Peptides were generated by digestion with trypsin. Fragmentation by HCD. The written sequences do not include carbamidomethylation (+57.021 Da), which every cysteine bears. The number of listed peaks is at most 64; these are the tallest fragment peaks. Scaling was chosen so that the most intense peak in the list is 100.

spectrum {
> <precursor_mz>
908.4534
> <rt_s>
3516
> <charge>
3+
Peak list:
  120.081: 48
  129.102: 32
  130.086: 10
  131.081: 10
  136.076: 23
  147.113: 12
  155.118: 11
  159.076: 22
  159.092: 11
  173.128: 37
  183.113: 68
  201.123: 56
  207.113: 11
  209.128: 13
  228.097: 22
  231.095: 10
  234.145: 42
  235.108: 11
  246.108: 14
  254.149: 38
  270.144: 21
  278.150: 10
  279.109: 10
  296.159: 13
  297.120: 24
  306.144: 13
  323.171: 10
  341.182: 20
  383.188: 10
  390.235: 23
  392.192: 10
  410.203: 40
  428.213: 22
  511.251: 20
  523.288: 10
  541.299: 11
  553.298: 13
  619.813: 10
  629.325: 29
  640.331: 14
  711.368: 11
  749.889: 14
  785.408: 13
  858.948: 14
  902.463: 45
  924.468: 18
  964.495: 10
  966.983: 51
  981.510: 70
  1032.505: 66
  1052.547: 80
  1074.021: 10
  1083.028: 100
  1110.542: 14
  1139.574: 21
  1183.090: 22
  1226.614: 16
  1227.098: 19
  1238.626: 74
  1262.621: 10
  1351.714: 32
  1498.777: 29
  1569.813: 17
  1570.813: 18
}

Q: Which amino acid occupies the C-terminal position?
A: K = lysine.

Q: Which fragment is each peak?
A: 147.11 [y1+ +K]; 234.15 [y2+ +S]; 390.24 [y4+ +GV]; 553.30 [y5+ +Y]; 640.33 [y6+ +S]; 711.37 [y7+ +A]; 981.51 [y10+ +GGR]; 1052.55 [y11+ +A]; 1238.63 [y12+ +W]; 619.81 [y12++]; 1351.71 [y13+ +L]; 1498.78 [y14+ +F]; 749.89 [y14++]; 1569.81 [y15+ +A]; 785.41 [y15++]; 858.95 [y16++ +F]; 902.46 [y17++ +S]; 966.98 [y18++ +E]; 1032.51 [y19++ +M]; 1083.03 [y20++ +T]; 1139.57 [y21++ +L]; 1183.09 [y22++ +S]; 201.12 [b2+ +LS]; 129.10 [y1-H2O+]; 130.09 [y1-NH3+]; 1074.02 [y20-H2O++]; 183.11 [b2-H2O+]; 254.15 [b3-H2O+]; 341.18 [b4-H2O+]; 428.21 [b5-H2O+]; 541.30 [b6-H2O+]; 173.13 [a2+]; 131.08 [int(SA-CO)]; 159.08 [int(SA)]; 207.11 [int(SF-CO)]; 228.10 [int(SAS-H2O)]; 235.11 [int(SF)]; 246.11 [int(SAS)]; 306.14 [int(SFA)]; 120.08 [imm F]; 136.08 [imm Y]; 159.09 [imm W]; 1570.81 [y15+ M+1]

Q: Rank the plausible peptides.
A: LSASSLTMESFAFLWAGGRASYGVSK (0.99)

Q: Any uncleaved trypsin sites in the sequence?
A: n = 1; after R19.

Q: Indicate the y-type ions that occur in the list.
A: y1, y2, y4, y5, y6, y7, y10, y11, y12, y13, y14, y15, y16, y17, y18, y19, y20, y21 and y22.